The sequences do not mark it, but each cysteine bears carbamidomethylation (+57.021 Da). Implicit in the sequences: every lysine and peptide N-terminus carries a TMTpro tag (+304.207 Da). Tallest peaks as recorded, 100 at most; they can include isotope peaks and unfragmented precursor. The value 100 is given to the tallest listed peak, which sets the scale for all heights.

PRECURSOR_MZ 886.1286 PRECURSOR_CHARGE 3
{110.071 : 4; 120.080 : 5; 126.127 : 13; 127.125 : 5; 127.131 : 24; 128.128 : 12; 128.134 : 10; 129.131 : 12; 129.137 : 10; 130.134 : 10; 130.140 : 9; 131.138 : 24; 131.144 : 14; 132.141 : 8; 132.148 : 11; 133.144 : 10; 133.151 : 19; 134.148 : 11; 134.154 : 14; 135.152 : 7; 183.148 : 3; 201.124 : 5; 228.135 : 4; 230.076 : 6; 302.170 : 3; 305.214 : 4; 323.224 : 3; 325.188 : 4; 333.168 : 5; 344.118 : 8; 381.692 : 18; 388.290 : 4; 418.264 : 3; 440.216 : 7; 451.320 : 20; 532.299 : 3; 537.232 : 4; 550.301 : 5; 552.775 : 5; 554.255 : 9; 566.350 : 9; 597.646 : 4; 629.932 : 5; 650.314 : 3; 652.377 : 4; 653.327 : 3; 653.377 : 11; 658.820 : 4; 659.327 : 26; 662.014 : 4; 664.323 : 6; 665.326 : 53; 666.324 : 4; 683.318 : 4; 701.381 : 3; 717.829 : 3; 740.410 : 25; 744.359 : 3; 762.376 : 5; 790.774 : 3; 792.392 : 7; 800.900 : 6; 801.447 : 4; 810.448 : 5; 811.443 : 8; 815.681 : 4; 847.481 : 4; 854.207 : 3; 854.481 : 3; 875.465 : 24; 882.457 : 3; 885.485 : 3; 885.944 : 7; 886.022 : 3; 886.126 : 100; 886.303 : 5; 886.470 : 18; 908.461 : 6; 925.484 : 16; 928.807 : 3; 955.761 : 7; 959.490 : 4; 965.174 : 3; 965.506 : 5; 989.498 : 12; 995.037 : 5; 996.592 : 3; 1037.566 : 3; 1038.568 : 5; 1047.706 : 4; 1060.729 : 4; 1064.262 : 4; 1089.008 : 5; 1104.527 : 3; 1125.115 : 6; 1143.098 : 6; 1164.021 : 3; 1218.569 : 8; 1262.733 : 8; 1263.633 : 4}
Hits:
  NMDPLNDNVTSLLNASSDK (0.99)
Modified residues: only the fixed ones; Molecular formula: C99[13C]14H188N26[15N]4O40S; Monoisotopic mass: 2655.3671 Da; Protein's organism: Homo sapiens; Neutral mass: 2655.364 Da
Assigned peaks:
reporter ion	126.127
reporter ion	127.125
reporter ion	127.131
reporter ion	128.128
reporter ion	128.134
reporter ion	129.131
reporter ion	129.137
reporter ion	130.134
reporter ion	130.140
reporter ion	131.138
reporter ion	131.144
reporter ion	132.141
reporter ion	132.148
reporter ion	133.144
reporter ion	133.151
reporter ion	134.148
reporter ion	134.154
reporter ion	135.152
internal-TSL	302.170
tag ion	305.214
internal-PLN	325.188
internal-NDN	344.118
internal-DPLN	440.216
y1	451.320
b2	550.301
internal-PLNDN	554.255
y2	566.350
internal-PLNDNV	653.327
y3	653.377
b3	665.326
b3 iso1	666.324
y4	740.410
b4-18	744.359
b4	762.376
y5	811.443
b5	875.465
y14-18^2	882.457
prec^3	886.126
y6-17	908.461
y6	925.484
b6	989.498
y7	1038.568
b7	1104.527
b8	1218.569

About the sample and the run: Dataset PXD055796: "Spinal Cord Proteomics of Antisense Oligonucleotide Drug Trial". The sample originates from Homo sapiens. The sample: run type: fraction series; material: spinal cord tissue; extract: high-pH reversed-phase peptide fraction; fraction: 86. The digesting enzyme was trypsin. Mass spectrometer: Orbitrap Astral. Fragmentation method: HCD.